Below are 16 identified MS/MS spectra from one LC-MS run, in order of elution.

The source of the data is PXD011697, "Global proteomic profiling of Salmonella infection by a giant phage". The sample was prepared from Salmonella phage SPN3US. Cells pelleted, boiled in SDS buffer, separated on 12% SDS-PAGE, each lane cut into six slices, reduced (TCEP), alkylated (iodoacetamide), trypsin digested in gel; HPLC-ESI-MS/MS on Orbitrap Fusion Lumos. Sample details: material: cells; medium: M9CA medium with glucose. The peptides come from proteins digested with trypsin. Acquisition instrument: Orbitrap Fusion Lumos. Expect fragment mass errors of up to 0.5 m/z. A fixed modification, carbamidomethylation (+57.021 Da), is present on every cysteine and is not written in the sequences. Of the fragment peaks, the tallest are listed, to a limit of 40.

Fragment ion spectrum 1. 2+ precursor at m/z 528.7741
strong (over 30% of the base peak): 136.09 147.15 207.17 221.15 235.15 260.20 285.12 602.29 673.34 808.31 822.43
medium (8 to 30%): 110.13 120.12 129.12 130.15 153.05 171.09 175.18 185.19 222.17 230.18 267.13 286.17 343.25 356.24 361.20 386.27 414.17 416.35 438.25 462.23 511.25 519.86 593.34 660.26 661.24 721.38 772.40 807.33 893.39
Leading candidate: YATQMTTLK
Confidence: 99%
PTMs: none | Molecular formula: C46H77N11O15S
Ion assignments: 129.12: y1-H2O | 147.15: y1 | 207.17: a2 | 235.15: b2 | 260.20: y2 | 343.25: y3-H2O | 361.20: y3 | 462.23: y4 | 519.86: parent-H2O(2+) | 593.34: y5 | 721.38: y6 | 822.43: y7 | 893.39: y8 or b8-NH3

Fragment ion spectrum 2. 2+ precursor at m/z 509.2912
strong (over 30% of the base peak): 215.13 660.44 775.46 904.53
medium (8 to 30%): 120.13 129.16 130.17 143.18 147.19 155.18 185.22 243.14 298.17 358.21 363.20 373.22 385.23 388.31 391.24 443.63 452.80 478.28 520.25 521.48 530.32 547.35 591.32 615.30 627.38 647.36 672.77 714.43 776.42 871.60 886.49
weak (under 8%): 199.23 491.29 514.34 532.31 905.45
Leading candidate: IEDLRPFK
Confidence: 99%
PTMs: none | Molecular formula: C47H76N12O13
Ion assignments: 120.13: imm. F | 129.16: y1-H2O | 147.19: y1 | 215.13: a2 | 243.14: b2 | 358.21: b3 | 373.22: y3-H2O | 388.31: y6(2+) | 391.24: y3 | 452.80: y7(2+) | 530.32: y4-NH3 | 547.35: y4 | 627.38: b5 | 660.44: y5 | 775.46: y6 | 776.42: y6 isotope | 871.60: b7 | 886.49: y7-H2O | 904.53: y7 | 905.45: y7 isotope

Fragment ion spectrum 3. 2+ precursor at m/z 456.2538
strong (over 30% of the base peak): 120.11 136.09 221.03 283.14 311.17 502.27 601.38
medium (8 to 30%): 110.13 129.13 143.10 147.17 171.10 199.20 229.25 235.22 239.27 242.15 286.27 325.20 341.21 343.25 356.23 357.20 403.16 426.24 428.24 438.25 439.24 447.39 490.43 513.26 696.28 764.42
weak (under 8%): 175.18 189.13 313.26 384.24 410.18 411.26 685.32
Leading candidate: FYVVNAAK
Confidence: 99%
PTMs: none | Molecular formula: C44H66N10O11
Ion assignments: 129.13: y1-H2O | 136.09: imm. Y | 147.17: y1 | 283.14: a2 | 311.17: b2 | 403.16: y4 | 410.18: b3 | 447.39: parent-H2O(2+) | 502.27: y5 | 601.38: y6 | 764.42: y7

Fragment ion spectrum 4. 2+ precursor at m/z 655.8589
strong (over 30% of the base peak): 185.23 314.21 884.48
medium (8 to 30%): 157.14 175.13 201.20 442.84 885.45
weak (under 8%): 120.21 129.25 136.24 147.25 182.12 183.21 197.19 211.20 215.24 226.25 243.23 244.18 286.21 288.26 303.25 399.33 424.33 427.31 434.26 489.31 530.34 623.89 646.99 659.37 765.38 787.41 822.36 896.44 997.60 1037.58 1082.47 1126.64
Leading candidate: LAEIPQENIQR
Confidence: 99%
PTMs: none | Molecular formula: C56H95N17O19
Ion assignments: 157.14: a2 or y1-H2O | 175.13: y1 | 185.23: b2 | 303.25: y2 | 314.21: b3 | 427.31: b4 | 442.84: y7(2+) | 530.34: y4 | 646.99: parent-H2O(2+) | 659.37: y5 | 787.41: y6 | 884.48: y7 | 885.45: y7 isotope | 997.60: y8 | 1126.64: y9

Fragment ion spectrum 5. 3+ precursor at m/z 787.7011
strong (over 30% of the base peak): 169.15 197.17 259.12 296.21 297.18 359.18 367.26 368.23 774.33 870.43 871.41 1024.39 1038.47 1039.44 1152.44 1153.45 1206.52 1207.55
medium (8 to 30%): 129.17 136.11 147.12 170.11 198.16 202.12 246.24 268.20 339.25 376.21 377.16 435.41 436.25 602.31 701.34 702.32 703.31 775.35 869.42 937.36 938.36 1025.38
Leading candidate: GTVTVYDSQGNAHDM(+15.99)NVYFVK
Confidence: 90%
PTMs: oxidation on M15 | Molecular formula: C103H153N27O35S
Ion assignments: 129.17: y1-H2O | 136.11: imm. Y | 147.12: y1 | 197.17: y3(2+) | 246.24: y2 | 359.18: b4 | 376.21: y3-NH3 | 702.32: y18(3+) | 1152.44: y20(2+)

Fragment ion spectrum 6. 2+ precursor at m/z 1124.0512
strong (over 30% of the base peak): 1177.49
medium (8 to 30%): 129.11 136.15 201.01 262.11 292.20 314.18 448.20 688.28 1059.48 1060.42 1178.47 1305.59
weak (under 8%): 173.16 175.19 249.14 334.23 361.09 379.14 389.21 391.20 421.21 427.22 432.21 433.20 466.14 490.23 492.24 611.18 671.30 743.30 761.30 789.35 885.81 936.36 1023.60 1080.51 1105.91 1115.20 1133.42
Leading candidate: AEIYGGTSYKPGSFTPVTESR
Confidence: 99%
PTMs: none | Molecular formula: C100H151N25O34
Ion assignments: 136.15: imm. Y | 173.16: a2 | 175.19: y1 | 201.01: b2 | 262.11: y2 | 314.18: b3 | 391.20: y3 | 492.24: y4 | 671.30: y6-NH3 | 688.28: y6 | 761.30: b8-H2O | 789.35: y7 | 885.81: y17(2+) | 936.36: y8 | 1023.60: y9 | 1080.51: y10 | 1115.20: parent-H2O(2+) | 1177.49: y11 | 1178.47: y11 isotope | 1305.59: y12

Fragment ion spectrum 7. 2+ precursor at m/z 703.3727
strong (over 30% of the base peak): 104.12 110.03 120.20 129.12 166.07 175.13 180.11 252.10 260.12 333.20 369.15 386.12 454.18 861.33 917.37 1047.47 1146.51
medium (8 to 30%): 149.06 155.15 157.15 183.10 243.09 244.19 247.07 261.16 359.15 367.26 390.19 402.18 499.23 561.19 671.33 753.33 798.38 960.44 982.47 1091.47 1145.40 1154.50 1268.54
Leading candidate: HNGDALWLIPNR
Confidence: 99%
PTMs: none | Molecular formula: C63H96N20O17
Ion assignments: 157.15: y1-H2O | 175.13: y1 | 252.10: b2 | 386.12: y3 | 454.18: b8(2+) | 499.23: y4 | 798.38: y6 | 982.47: y8 | 1154.50: y10 | 1268.54: y11

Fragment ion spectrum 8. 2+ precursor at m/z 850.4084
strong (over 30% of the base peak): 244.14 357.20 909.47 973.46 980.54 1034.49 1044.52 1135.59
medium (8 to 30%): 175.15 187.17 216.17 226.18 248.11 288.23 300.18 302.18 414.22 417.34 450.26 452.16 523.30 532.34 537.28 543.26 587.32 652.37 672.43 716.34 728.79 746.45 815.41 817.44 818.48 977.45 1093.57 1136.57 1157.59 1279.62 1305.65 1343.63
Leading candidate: NEIGELAGTVEHM(+15.99)QR
Confidence: 99%
PTMs: oxidation on M13 | Molecular formula: C69H114N22O26S
Ion assignments: 175.15: y1 | 216.17: a2 | 226.18: b2-H2O | 244.14: b2 | 357.20: b3 | 414.22: b4 | 450.26: y3 | 543.26: b5 | 587.32: y4 | 672.43: y12(2+) | 716.34: y5 | 728.79: y13(2+) | 815.41: y6 | 973.46: y8 | 1044.52: y9 | 1157.59: y10 | 1343.63: y12

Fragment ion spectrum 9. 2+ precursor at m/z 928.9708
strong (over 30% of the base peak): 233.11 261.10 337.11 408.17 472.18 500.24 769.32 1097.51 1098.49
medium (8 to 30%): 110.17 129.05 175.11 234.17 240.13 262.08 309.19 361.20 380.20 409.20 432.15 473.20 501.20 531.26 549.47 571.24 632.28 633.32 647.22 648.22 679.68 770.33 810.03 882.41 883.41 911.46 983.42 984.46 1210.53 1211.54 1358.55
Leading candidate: (-17.03)-QQPYFINTLHTVAGER
Confidence: 99%
PTMs: cyclisation to pyroglutamate on the N-terminus | Molecular formula: C84H125N23O25
Ion assignments: 110.17: imm. H | 175.11: y1 | 240.13: b2 | 309.19: a3 | 337.11: b3 | 361.20: y3 | 432.15: y4 | 472.18: a4 | 500.24: b4 | 501.20: b4 isotope | 531.26: y5 | 549.47: y10(2+) | 632.28: y6 | 633.32: y6 isotope | 647.22: b5 | 769.32: y7 | 882.41: y8 | 983.42: y9 | 1097.51: y10 | 1210.53: y11

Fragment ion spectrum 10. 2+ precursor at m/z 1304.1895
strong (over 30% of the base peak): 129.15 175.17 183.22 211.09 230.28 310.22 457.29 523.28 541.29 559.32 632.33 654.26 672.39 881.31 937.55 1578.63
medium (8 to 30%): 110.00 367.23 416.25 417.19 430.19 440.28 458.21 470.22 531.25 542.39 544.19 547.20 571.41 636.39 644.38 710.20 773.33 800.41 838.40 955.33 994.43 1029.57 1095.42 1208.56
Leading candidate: TKPIVFSGAQPSGELTIGNYMGALR
Confidence: 99%
PTMs: none | Molecular formula: C116H187N31O35S
Ion assignments: 175.17: y1 | 230.28: b2 | 310.22: b3-NH3 | 416.25: y4 | 440.28: b4 | 547.20: y5 | 710.20: y6 | 773.33: b7 | 881.31: y8 | 994.43: y9 | 1029.57: b10 | 1095.42: y10 | 1208.56: y11 | 1578.63: y15

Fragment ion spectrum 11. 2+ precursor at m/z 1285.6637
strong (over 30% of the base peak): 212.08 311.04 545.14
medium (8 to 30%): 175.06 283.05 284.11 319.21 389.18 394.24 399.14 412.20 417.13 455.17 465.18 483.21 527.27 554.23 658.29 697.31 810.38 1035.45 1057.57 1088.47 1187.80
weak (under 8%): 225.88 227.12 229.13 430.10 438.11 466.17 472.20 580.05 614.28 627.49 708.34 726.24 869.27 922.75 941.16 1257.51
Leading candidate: SGVPNVTAPVYSHLIYDVIPEGDK
Confidence: 90%
PTMs: none | Molecular formula: C117H180N28O37
Ion assignments: 227.12: b3-NH3 | 319.21: y3 | 430.10: y4-H2O | 438.11: b5-NH3 | 455.17: b5 | 527.27: y5-H2O | 545.14: y5 | 554.23: b6 | 658.29: y6 | 708.34: b8-H2O | 726.24: b8 | 1035.45: y9 | 1057.57: a11

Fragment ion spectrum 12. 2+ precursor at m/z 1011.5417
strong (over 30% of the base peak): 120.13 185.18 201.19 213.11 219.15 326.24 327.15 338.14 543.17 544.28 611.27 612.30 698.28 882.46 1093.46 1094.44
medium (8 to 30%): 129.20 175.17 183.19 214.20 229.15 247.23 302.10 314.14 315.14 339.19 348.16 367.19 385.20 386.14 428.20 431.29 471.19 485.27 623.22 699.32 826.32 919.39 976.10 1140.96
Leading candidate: LVIASGGLSMPGLGASPFGYK
Confidence: 90%
PTMs: none | Molecular formula: C93H148N22O26S
Ion assignments: 120.13: imm. F | 185.18: a2 | 213.11: b2 | 326.24: b3 | 367.19: y3 | 611.27: y5 | 698.28: y6 | 826.32: y8 | 1093.46: y11

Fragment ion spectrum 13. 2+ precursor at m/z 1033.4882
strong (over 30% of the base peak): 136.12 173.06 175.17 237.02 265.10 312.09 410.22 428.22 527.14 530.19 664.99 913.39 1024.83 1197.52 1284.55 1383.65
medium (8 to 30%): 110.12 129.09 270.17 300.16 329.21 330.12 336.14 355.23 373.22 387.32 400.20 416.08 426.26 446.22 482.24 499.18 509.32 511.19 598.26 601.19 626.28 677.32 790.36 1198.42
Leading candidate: TYMDTAVSPFYFISNGPR
Confidence: 99%
PTMs: none | Molecular formula: C95H136N22O28S
Ion assignments: 136.12: imm. Y | 175.17: y1 | 237.02: a2 | 265.10: b2 | 312.09: y3-NH3 | 329.21: y3 | 426.26: y4-NH3 | 511.19: b4 | 530.19: y5 | 626.28: y6-NH3 | 790.36: y7 | 1024.83: parent-H2O(2+) | 1197.52: y10 | 1198.42: y10 isotope | 1284.55: y11 | 1383.65: y12

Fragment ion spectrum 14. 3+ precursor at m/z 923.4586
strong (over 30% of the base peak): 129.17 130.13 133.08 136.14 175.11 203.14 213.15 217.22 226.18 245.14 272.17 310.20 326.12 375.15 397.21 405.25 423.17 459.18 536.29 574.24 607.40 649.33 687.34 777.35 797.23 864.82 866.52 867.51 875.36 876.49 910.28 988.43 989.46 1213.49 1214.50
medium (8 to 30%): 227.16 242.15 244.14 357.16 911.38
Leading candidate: MAGDPPDILIQPFCPQISTLDFHR
Confidence: 90%
PTMs: only the fixed ones | Molecular formula: C124H190N32O36S2
Ion assignments: 175.11: y1 | 203.14: b2 | 242.15: b3-H2O | 357.16: b4-H2O | 375.15: b4 | 459.18: y3 | 574.24: y4 | 607.40: y10(2+) | 687.34: y5 | 797.23: b8 | 875.36: y7 | 876.49: y7 isotope | 910.28: b9 | 911.38: b9 isotope | 988.43: y8 | 989.46: y8 isotope | 1213.49: y10 | 1214.50: y10 isotope

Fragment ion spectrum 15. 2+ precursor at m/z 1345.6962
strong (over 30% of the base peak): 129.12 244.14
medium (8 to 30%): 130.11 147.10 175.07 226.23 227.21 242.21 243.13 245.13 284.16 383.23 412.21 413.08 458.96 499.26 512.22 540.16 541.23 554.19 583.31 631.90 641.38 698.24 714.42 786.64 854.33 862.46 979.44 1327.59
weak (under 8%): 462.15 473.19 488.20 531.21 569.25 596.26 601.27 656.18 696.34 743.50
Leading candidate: AGDLAAMLTNLEPHDVLFIDEIHR
Confidence: 90%
PTMs: none | Molecular formula: C119H188N32O37S
Ion assignments: 129.12: b2 | 175.07: y1 | 226.23: b3-H2O | 244.14: b3 | 499.26: b6 | 554.19: y4 | 743.50: b8

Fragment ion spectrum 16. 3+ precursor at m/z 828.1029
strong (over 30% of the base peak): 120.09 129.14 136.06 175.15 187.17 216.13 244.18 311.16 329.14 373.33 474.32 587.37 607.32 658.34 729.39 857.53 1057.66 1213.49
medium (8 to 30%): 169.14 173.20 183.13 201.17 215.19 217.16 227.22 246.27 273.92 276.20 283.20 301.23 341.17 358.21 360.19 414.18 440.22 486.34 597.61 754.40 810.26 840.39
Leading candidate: LTYTGSLGEVM(+15.99)QESIQAALTVVR
Confidence: 90%
PTMs: oxidation on M11 | Molecular formula: C107H180N28O37S
Ion assignments: 136.06: imm. Y | 175.15: y1 | 187.17: a2 | 215.19: b2 | 360.19: b3-H2O | 373.33: y3 | 474.32: y4 | 587.37: y5 | 658.34: y6 | 729.39: y7 | 857.53: y8 | 1057.66: y10